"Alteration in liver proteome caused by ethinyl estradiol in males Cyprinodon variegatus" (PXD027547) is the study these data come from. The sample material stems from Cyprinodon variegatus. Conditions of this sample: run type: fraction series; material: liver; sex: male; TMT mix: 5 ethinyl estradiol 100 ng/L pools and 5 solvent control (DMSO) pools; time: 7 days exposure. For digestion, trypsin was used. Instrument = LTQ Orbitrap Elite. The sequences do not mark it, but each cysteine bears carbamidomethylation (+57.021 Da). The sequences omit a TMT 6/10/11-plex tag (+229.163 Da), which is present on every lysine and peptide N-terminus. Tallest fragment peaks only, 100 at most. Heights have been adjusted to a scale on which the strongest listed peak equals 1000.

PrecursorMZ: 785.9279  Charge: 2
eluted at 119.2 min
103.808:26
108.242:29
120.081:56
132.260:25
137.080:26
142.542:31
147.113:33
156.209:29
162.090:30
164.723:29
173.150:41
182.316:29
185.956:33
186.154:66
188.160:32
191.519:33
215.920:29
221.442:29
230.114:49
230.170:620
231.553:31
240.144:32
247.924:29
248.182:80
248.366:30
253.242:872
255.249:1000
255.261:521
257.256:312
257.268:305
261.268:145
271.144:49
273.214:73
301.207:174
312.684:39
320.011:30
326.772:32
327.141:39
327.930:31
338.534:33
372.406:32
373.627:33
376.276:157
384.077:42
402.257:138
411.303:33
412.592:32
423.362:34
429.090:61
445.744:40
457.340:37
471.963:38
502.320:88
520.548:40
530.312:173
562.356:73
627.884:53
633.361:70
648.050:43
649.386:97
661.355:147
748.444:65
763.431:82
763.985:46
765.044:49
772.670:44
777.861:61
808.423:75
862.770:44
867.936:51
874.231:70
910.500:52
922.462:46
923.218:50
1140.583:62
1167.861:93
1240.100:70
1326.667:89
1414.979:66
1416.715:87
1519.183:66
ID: ATQMFNSWK
Posterior probability: 99%
Elemental formula: C66[13C]8H113N15[15N]2O18S; Theoretical neutral mass: 1569.8379 Da; Mass error: +2.1 ppm; Intensity explained: 27%; Cleavages seen: 8 of 8; From protein: Aminopeptidase (A0A3Q2E2Z1); Residues: 739-747; Species: Cyprinodon variegatus; Precursor neutral mass: 1569.841 Da; Order taken from the database: none
Peak annotations:
whole tag	230.170
b1	301.207
b3	530.312
y1	376.276
b4	661.355
b2	402.257
y3	649.386
a3	502.320
y4	763.431
b5	808.423
a1	273.214
y2	562.356
a4	633.361
immonium F	120.081
y5	910.500
b6	922.462